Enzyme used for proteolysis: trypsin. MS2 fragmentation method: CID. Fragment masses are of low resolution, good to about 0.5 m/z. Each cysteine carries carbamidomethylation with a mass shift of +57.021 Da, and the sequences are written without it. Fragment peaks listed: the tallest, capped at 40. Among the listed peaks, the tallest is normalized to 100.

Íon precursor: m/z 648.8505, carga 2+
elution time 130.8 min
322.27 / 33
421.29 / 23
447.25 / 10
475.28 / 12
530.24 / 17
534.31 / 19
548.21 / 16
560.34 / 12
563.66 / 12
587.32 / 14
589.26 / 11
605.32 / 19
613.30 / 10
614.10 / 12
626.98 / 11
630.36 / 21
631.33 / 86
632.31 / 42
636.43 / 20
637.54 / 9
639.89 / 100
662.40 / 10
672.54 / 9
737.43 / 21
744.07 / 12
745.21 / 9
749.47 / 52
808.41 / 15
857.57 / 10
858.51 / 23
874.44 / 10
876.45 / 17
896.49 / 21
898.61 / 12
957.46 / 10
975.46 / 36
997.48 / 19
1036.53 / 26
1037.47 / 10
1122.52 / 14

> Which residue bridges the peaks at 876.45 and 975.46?
Peak-to-peak difference 99.01; matches valine (V), residue mass 99.07.

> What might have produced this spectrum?
GLETFSQLVFR (high, 99%)

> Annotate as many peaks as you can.
y2 +FR at 322.27, y3 +V at 421.29, y4 +L at 534.31, y5 +Q at 662.40, y6 +S at 749.47, y7 +F at 896.49, y8 +T at 997.48, b5 at 548.21, b8 +SQL at 876.45, b9 +V at 975.46, b10 +F at 1122.52, b5-H2O at 530.24, b8-H2O at 858.51, b9-H2O at 957.46, precursor-H2O 2+ at 639.89

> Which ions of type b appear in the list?
b5, b8, b9 and b10.

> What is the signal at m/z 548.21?
The ion observed at m/z 548.21 is b5. It represents the first 5 residues (GLETF), charge 1+.

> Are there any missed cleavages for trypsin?
No, none.